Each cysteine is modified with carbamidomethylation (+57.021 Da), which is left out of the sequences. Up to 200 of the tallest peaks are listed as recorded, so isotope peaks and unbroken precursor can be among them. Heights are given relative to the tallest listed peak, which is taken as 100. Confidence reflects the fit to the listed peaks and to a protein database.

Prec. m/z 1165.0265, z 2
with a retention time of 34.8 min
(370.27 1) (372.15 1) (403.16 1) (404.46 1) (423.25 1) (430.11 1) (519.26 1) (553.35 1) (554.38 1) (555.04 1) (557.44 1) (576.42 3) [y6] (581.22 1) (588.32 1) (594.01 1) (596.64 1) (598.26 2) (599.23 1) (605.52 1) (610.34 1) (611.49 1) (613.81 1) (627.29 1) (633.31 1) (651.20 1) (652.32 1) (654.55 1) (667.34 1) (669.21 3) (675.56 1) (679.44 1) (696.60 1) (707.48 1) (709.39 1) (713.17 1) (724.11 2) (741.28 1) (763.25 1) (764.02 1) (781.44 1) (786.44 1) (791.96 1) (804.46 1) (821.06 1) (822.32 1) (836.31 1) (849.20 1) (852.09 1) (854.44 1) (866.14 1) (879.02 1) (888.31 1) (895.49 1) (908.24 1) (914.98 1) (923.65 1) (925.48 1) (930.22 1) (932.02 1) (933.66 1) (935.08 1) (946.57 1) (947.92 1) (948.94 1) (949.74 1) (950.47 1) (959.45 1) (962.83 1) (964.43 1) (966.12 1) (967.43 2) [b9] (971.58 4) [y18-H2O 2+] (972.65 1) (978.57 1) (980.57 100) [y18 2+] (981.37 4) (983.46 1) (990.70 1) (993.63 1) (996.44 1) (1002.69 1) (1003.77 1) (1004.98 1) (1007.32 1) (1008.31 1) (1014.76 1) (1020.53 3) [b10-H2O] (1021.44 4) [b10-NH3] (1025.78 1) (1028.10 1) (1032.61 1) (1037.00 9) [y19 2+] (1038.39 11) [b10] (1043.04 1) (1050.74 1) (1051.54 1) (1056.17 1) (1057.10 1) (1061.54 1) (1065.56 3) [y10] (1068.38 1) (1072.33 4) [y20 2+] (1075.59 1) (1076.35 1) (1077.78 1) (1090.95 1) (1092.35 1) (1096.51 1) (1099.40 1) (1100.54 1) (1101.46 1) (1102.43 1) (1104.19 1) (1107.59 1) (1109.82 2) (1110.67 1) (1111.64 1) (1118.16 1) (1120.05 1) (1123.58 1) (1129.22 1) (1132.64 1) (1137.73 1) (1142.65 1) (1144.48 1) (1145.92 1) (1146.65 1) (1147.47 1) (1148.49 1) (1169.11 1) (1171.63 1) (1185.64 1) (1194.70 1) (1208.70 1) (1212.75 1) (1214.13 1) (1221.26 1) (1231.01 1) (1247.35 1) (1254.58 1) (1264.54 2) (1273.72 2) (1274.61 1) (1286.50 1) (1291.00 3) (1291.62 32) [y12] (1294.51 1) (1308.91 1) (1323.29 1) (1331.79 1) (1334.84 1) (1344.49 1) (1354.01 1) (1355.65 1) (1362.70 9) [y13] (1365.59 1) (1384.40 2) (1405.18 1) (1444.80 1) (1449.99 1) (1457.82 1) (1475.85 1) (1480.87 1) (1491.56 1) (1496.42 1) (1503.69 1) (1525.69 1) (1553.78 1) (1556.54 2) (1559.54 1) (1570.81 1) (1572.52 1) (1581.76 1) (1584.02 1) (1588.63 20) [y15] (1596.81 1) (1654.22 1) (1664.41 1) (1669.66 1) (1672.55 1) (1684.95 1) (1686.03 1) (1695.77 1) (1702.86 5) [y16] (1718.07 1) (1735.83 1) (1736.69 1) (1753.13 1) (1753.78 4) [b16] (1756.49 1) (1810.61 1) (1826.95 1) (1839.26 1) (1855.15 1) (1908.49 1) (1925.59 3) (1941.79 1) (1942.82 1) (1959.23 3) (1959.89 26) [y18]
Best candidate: GQAIPCNPEAPETCEVGDLSGK
How sure: 99%
Modified residues: only the fixed ones | Chemical formula: C95H153N27O37S2 | Theoretical neutral mass: 2328.0362 Da | Precursor mass error: +1.0 ppm | Share of listed intensity explained: 69% | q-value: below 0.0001 | Observed mass: 2328.038 Da

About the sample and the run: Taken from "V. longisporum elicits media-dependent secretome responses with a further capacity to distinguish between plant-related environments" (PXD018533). Sample: Verticillium longisporum. Sample conditions: strain: Vl43; material: culture supernatant (exoproteome); medium: simulated xylem medium; time: 4 days in test medium after 4 days pre-culture. Digestion of the proteins employed trypsin. Fragmentation by CID; spectra measured on LTQ Orbitrap Velos. MS2 resolution: low (0.5 m/z tolerance).